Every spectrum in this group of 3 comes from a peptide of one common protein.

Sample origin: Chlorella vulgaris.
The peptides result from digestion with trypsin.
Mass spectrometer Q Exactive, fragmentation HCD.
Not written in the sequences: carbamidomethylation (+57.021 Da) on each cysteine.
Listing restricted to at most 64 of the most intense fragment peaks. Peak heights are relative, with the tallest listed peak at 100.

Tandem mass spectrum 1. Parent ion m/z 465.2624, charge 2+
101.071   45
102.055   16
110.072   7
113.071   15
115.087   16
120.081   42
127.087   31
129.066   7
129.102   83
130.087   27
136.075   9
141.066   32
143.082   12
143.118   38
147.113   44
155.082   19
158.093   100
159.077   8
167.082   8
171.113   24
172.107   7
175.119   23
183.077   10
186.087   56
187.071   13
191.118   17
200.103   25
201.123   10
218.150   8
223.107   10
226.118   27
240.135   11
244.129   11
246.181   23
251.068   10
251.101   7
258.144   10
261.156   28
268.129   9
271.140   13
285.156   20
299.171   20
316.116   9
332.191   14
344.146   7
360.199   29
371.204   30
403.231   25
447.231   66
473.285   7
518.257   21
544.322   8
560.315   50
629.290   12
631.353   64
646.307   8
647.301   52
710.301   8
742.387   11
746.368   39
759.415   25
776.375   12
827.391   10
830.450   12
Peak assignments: 158.093 y1-NH3, 447.231 y5, 631.353 y7, 560.315 y6, 101.071 immonium Q, 143.118 a2, 371.204 y8-H2O(2+), 360.199 y4, 759.415 y8, 171.113 b2, 175.119 y1, 299.171 b3, 271.140 internal-AQA, 830.450 y9, 742.387 y8-NH3, 240.135 internal-LSG-H2O, 258.144 internal-LSG
Plausible peptides:
#1 VAQALSGAGR (99%)
Further peaks fit a co-eluting peptide: NAVEDAANK/2 at m/z 466.23, with 147.113 y1, 186.087 b2, 261.156 y2, 285.156 b3, 332.191 y3, 403.231 y4, 518.257 y5, 647.301 y6, 746.368 y7

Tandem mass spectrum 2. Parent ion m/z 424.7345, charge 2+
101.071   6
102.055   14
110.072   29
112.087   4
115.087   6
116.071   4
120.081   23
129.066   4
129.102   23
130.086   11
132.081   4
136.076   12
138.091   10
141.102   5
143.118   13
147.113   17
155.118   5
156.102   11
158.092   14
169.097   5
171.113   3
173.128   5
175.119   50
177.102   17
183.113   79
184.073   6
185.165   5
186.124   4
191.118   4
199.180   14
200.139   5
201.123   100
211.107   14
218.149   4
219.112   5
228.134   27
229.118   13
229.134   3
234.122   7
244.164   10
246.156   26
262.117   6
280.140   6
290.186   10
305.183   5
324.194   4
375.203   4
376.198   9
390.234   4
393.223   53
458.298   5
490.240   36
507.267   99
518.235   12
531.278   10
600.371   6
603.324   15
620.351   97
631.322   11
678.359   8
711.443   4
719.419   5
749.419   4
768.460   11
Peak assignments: 201.123 a2, 507.267 y4, 620.351 y5, 393.223 y3, 175.119 y1, 490.240 y4-NH3, 228.134 internal-LN, 246.156 y2, 120.081 immonium F, 158.092 y1-NH3, 102.055 a1, 211.107 b2-H2O, 229.118 b2, 376.198 y3-NH3, 234.122 internal-NF-CO, 262.117 internal-NF, 219.112 internal-FA, 200.139 internal-LN-CO, 719.419 y6, 324.194 b3-H2O, 375.203 internal-LNF, 112.087 immonium R-NH3, 191.118 internal-FA-CO
Plausible peptides:
#1 EVLNFAR (99%)

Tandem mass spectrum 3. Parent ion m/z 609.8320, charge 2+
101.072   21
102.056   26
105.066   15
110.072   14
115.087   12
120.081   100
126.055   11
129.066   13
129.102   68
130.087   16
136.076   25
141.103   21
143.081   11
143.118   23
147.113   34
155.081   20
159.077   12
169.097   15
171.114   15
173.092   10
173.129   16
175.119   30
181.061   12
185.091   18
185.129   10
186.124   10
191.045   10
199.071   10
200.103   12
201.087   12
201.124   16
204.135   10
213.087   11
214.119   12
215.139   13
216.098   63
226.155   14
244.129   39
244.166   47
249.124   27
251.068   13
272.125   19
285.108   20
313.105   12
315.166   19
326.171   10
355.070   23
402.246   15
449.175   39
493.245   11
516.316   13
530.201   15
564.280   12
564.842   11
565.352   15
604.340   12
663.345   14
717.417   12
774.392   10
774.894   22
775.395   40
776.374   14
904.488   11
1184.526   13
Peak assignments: 129.102 y1-H2O, 216.098 b2, 147.113 y1, 101.072 immonium Q, 315.166 b3, 130.087 y1-NH3, 663.345 y7, 564.280 y6, 904.488 y10, 493.245 y5, 186.124 y2-H2O, 204.135 y2, 199.071 b2-NH3
Plausible peptides:
#1 SQVAAVVAAAM(+15.99)GK (99%)

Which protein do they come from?
NAD(P)-binding domain-containing protein (D9Q98_000565, A0A9D4TYC5).

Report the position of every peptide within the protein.
EVLNFAR (109-115), SQVAAVVAAAMGK (266-278), VAQALSGAGR (302-311).

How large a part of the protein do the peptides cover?
Coverage = 30/559 residues = 5%.